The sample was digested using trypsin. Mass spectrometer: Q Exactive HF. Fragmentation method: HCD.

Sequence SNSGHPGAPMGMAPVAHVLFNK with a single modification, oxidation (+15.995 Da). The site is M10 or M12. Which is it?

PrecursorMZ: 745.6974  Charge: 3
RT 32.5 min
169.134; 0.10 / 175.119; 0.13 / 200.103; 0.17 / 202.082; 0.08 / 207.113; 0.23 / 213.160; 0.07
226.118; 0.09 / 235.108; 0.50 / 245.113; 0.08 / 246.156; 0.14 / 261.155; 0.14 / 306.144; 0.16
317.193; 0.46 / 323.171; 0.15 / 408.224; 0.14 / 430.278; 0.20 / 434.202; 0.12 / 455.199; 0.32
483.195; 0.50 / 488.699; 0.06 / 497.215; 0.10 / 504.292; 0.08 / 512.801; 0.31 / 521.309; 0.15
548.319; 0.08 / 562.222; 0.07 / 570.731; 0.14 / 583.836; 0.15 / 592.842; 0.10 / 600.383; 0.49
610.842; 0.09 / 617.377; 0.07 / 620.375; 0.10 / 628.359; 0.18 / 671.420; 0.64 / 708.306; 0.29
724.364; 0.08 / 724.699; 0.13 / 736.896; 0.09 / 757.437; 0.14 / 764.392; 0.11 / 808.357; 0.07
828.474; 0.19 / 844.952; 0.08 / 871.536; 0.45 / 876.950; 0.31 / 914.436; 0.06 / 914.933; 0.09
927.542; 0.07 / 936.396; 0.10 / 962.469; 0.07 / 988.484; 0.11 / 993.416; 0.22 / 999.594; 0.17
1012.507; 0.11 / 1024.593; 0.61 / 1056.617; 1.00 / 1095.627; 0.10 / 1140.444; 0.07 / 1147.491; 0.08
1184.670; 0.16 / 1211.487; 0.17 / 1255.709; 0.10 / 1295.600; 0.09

The ion evidence from b11²⁺ at 497.215, b10 at 936.396 and b11 at 993.416 matches a modified M12 and not a modification on M10. The modification is assigned to M12: SNSGHPGAPMGM(+15.99)APVAHVLFNK.

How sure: almost certain, 98%
Interpreted peaks:
261.16	y2
408.22	y3
521.31	y4
620.38	y5
757.44	y6
828.47	y7
927.54	y8
1024.59	y9
512.80	y9²⁺
1095.63	y10
548.32	y10²⁺
764.39	y14²⁺
876.95	y17²⁺
202.08	b2
483.20	b5
708.31	b8
936.40	b10
993.42	b11
497.22	b11²⁺
1140.44	b12
570.73	b12²⁺
1211.49	b13
808.36	b17²⁺
914.44	b19²⁺
504.29	y9-NH3²⁺
844.95	y17-CH4SO²⁺
488.70	b11-NH3²⁺
562.22	b12-NH3²⁺
1147.49	b13-CH4SO
455.20	a5
724.36	prec-CH4SO³⁺
226.12	internal PGA
323.17	internal PGAP
617.38	internal PVAHVL
724.70	prec-CH4SO³⁺ isotope
914.93	b19²⁺ isotope